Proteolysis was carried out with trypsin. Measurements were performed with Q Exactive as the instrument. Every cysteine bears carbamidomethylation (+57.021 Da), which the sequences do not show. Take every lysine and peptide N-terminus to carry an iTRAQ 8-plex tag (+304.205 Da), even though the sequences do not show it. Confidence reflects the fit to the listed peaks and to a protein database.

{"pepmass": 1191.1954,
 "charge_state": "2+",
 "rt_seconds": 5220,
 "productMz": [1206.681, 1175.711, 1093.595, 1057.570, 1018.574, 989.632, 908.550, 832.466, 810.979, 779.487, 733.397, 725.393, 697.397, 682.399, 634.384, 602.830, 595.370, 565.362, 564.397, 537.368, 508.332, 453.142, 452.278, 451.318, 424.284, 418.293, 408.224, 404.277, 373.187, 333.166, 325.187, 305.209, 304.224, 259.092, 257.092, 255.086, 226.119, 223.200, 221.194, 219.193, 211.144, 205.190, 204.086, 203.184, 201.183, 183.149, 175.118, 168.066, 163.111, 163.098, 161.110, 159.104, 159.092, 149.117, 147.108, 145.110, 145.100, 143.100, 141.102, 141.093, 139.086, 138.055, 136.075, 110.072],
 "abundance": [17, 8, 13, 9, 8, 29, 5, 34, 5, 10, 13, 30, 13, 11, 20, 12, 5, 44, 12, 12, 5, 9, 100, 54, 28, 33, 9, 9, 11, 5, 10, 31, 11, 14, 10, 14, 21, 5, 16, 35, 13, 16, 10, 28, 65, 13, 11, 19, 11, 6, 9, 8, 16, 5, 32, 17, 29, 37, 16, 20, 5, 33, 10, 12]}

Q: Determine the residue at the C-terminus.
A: It is lysine (K).

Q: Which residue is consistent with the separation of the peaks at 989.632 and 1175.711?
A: Observed difference: 186.079. Matching residue: tryptophan (W). Residue mass: 186.079.

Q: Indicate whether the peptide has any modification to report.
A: No.

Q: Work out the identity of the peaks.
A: [(452.278, "b1+"), (451.318, "y1+"), (565.362, "b2+"), (305.209, "tag ion"), (725.393, "b3+"), (989.632, "y6+"), (424.284, "a1+"), (1206.681, "b8+"), (159.092, "imm(W)"), (697.397, "a3+"), (1093.595, "b7+"), (537.368, "a2+"), (564.397, "y2+"), (779.487, "y4+"), (325.187, "internal-PIN"), (1018.574, "b6-H2O+"), (1175.711, "y7+")]

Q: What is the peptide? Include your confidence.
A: FICPLTGLWPINTLK
Confidence: confident, 99%

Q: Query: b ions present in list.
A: b1, b2, b3, b7 and b8.